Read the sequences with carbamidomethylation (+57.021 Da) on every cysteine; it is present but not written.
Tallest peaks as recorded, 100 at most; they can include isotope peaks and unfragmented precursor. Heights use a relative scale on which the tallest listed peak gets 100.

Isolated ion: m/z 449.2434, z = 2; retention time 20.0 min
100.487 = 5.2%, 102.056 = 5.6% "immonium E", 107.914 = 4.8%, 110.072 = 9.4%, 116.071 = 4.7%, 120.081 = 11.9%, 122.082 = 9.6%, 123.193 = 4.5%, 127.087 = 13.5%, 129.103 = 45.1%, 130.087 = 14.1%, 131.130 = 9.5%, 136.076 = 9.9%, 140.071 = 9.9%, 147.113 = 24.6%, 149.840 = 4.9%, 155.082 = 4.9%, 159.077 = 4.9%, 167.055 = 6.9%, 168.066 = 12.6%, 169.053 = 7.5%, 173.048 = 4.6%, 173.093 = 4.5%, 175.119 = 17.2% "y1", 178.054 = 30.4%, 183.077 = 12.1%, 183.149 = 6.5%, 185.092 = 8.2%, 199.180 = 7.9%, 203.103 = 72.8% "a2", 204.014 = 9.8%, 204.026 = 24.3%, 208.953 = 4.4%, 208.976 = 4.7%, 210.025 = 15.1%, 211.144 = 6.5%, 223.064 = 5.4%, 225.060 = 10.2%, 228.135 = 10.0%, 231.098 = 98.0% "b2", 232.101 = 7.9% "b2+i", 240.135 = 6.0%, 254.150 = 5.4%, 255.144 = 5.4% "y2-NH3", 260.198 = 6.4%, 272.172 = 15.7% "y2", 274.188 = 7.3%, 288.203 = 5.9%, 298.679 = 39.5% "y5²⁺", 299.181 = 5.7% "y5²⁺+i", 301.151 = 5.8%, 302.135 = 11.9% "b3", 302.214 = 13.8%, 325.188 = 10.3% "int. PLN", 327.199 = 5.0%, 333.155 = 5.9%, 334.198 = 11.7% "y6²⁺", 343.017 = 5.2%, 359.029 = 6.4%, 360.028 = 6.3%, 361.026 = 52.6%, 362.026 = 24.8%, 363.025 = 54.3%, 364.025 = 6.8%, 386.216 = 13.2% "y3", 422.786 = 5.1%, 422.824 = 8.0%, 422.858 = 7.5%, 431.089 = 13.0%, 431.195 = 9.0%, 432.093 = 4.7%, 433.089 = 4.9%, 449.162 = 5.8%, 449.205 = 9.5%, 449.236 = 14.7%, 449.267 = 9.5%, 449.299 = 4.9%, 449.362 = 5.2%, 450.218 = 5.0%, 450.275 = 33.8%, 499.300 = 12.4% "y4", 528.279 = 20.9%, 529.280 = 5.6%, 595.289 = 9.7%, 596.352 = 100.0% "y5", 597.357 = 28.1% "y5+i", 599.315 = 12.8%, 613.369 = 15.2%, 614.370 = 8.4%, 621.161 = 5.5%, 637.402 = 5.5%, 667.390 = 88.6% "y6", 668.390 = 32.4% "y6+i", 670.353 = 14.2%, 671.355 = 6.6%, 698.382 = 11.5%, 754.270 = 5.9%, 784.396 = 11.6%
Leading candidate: TEAPLNPR
Confidence in the match: firm, 99%
Lower-ranked matches: -
Calculated mass: 896.4716 Da; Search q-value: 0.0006; Protein: Alpha-centractin (ACTR1A, P61163); Residues: 111-118; Observed mass: 896.472 Da; Residues the ladder does not order: T1-E2

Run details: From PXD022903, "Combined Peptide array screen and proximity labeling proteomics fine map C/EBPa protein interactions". Source species: Homo sapiens. The sample: strain: NB4; material: cells; extract: neutravidin pulldown of biotinylated proteins; method: BioID, label-free DDA, Q Exactive HF-X. Peptides were generated by digestion with trypsin. The experiment used HCD for fragmentation.